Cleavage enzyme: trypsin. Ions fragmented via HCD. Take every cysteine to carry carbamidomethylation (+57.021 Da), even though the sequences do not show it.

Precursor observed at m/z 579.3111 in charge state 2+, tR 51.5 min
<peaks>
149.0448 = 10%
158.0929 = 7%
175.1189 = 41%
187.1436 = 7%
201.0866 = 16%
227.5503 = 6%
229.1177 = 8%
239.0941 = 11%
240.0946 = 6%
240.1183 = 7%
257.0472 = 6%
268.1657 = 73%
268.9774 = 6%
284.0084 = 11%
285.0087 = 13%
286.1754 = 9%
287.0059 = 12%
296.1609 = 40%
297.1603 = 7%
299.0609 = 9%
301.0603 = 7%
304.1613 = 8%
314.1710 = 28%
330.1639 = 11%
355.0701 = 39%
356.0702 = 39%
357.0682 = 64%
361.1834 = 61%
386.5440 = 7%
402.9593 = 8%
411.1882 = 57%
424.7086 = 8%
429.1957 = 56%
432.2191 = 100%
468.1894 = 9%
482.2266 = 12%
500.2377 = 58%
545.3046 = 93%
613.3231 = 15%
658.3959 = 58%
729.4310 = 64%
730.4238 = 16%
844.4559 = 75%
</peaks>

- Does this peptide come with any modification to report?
  Yes. To be listed: acetylation on the N-terminus.

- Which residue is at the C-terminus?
  That is arginine (R).

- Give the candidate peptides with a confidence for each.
  * [+42.0106]-GTLDALLAGER 99%

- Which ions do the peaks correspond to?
  y4 432.2191, y5 545.3046, y8 844.4559, y7 729.4310, y3 361.1834, b5 500.2377, y6 658.3959, b4-H2O 411.1882, b4 429.1957, y1 175.1189, b3-H2O 296.1609, b3 314.1710, b2 201.0866, b6 613.3231, b5-H2O 482.2266, int(TLD) 330.1639, a3 286.1754, int(LD) 229.1177, y2 304.1613, y1-NH3 158.0929

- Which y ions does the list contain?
  y1, y2, y3, y4, y5, y6, y7 and y8.

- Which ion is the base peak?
  m/z: 432.2191 | Ion: y4 | Description: the last 4 residues (AGER), charge 1+